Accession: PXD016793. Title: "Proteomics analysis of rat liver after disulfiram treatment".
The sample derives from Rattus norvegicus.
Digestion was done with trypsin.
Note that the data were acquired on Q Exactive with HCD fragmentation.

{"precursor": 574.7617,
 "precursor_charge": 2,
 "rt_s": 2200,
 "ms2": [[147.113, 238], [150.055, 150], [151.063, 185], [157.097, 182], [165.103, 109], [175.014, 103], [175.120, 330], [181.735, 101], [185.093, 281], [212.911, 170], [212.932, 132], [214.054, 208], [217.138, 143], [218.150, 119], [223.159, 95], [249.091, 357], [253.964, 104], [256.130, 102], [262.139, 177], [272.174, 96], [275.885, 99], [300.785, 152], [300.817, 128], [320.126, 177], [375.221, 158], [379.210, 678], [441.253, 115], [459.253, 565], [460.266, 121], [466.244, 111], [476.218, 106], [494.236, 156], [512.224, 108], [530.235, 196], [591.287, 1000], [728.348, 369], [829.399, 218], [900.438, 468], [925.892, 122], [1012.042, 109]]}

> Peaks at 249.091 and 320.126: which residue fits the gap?
It works out to 71.035, which fits alanine (A) (residue mass 71.037).

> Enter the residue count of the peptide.
The peptide is 10 residues long.

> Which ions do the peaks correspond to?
[(175.12, "y1 +R"), (379.21, "y3 +GF"), (494.24, "y4 +D"), (591.29, "y5 +P"), (728.35, "y6 +H"), (829.40, "y7 +T"), (900.44, "y8 +A"), (249.09, "b2 +TM(+15.99)"), (320.13, "b3 +A"), (476.22, "y4-H2O"), (185.09, "b2-CH4SO"), (256.13, "b3-CH4SO")]

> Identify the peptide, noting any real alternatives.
{"TM(+15.99)ATHPDGFR": "very high, 99%"}

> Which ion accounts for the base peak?
The peak at m/z 591.287 is the ion y5, which here means the last 5 residues (PDGFR), charge 1+.

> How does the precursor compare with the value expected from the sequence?
The computed m/z is 574.7613; the error is therefore +0.7 ppm.

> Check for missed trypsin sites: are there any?
No missed cleavages.

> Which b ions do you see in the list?
b2 and b3.